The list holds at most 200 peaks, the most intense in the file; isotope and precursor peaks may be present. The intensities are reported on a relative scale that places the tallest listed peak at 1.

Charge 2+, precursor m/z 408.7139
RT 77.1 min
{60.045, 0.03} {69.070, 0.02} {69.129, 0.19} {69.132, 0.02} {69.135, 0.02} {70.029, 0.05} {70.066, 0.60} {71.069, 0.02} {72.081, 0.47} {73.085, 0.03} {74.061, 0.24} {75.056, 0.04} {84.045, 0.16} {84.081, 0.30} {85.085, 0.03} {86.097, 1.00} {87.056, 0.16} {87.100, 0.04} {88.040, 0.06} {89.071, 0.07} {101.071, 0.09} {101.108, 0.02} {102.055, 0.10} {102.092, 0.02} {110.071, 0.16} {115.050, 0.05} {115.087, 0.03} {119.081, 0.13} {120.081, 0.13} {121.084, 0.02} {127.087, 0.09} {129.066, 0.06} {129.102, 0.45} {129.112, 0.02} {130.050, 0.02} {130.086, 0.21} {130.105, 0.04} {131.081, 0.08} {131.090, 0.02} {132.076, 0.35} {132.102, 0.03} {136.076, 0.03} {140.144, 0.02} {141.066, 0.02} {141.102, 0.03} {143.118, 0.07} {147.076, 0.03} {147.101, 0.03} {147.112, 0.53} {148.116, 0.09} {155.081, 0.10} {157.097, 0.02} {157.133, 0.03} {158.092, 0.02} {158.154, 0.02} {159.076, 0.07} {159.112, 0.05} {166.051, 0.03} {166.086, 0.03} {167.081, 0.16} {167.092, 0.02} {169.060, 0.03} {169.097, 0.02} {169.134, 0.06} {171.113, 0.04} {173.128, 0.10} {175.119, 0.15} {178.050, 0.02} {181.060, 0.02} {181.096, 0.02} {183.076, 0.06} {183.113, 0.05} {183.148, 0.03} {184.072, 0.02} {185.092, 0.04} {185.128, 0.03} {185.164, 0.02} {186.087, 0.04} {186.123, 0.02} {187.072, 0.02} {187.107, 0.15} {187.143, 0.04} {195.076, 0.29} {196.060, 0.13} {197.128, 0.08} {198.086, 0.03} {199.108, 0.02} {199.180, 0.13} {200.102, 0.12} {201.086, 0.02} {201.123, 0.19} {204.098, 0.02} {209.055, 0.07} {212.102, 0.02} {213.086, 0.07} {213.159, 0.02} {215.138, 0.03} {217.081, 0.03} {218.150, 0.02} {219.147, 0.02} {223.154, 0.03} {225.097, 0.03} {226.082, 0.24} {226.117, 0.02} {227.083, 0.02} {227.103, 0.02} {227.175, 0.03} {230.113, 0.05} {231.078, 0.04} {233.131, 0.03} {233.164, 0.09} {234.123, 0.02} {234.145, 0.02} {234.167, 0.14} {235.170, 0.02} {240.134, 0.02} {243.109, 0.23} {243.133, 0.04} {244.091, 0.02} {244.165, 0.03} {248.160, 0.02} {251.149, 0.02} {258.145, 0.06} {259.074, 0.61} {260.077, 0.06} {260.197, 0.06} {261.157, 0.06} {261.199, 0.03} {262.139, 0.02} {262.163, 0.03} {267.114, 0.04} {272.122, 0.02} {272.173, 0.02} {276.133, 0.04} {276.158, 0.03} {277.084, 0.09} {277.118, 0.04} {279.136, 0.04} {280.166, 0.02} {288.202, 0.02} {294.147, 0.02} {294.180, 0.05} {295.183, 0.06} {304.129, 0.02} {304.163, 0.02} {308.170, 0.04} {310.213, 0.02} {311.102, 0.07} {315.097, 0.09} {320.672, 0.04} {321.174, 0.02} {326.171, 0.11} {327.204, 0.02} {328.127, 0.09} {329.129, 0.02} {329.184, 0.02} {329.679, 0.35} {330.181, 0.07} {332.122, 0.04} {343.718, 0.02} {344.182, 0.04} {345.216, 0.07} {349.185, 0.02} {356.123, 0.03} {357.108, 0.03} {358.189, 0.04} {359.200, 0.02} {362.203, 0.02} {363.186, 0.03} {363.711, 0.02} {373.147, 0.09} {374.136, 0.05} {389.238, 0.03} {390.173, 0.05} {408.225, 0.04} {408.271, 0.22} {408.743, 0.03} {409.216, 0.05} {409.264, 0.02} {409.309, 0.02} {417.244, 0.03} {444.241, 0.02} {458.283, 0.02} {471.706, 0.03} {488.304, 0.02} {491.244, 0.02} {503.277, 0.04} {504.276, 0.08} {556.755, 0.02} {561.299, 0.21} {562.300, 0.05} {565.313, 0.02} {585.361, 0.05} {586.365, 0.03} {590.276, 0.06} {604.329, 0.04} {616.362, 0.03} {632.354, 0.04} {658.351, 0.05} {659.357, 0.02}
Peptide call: TGPGSIER [0.99]
Calculated mass: 815.4137 Da
Mass error: -0.6 ppm
Share of listed intensity explained: 25%
Bonds covered: 7 of 7
Protein's organism: Danio rerio
Labelled peaks: [(175.12, "y(1)+"), (304.16, "y(2)+"), (417.24, "y(3)+"), (504.28, "y(4)+"), (561.30, "y(5)+"), (658.35, "y(6)+"), (329.68, "y(6)++"), (358.19, "y(7)++"), (159.08, "b(2)+"), (158.09, "y(1)-NH3+"), (320.67, "y(6)-H2O++"), (349.19, "y(7)-H2O++"), (141.07, "b(2)-H2O+"), (74.06, "a(1)+"), (131.08, "a(2)+"), (212.10, "int. GPG"), (240.13, "int. GSI-H2O"), (258.15, "int. GSI"), (60.05, "imm S"), (70.07, "imm P"), (84.05, "imm E-H2O"), (86.10, "imm L/I"), (102.06, "imm E"), (129.11, "imm R"), (71.07, "imm P M+1"), (87.10, "imm L/I M+1"), (321.17, "y(6)-H2O++ M+1"), (330.18, "y(6)++ M+1"), (562.30, "y(5)+ M+1"), (659.36, "y(6)+ M+1")]

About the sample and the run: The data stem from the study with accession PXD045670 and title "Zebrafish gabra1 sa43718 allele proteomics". The sample was taken from Danio rerio. Sample conditions: material: whole brain homogenate. For digestion, trypsin was used. What were the spectra measured on? Q Exactive.